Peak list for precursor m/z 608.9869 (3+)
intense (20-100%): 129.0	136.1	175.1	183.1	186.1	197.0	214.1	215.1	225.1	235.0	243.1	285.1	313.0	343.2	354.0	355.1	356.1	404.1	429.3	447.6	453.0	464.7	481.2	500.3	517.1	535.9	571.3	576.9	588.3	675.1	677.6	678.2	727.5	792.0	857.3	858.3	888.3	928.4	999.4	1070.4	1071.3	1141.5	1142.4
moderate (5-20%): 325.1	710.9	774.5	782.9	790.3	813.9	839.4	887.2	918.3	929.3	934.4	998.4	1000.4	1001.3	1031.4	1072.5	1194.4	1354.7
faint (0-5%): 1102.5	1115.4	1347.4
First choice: ELEVNVAAAAPDKNQQK
Assignment confidence: 99%
Matched intensity: 46%; Backbone bonds with an ion: 9 of 16; Observed mass: 1823.939 Da
Fragment ions: 129.0 y1-H2O | 215.1 a2 | 243.1 b2 | 429.3 y7++ | 464.7 y8++ | 500.3 y9++ | 517.1 y4 | 535.9 y10++ | 571.3 y11++ | 678.2 y13++ | 727.5 y14++ | 782.9 y15-H2O++ | 792.0 y15++ | 839.4 y7-H2O or y16-H2O++ | 857.3 y7 | 858.3 y7 isotope | 928.4 y8 | 929.3 y8 isotope | 999.4 y9 | 1000.4 y9 isotope | 1070.4 y10 | 1071.3 y10 isotope | 1141.5 y11 | 1354.7 y13

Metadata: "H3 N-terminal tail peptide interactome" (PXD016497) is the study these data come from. Sample source (organism): Xenopus laevis. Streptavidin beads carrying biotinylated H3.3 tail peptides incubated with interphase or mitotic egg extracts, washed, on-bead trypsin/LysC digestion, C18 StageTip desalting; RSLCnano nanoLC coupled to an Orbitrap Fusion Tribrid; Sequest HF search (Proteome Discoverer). Sample conditions: material: egg extract; extract: biotinylated H3.3 N-terminal tail peptide pull-down, streptavidin beads. Protease: trypsin. MS2 fragmentation method: HCD. Fragments were measured at unit resolution, so match them within 0.5 m/z.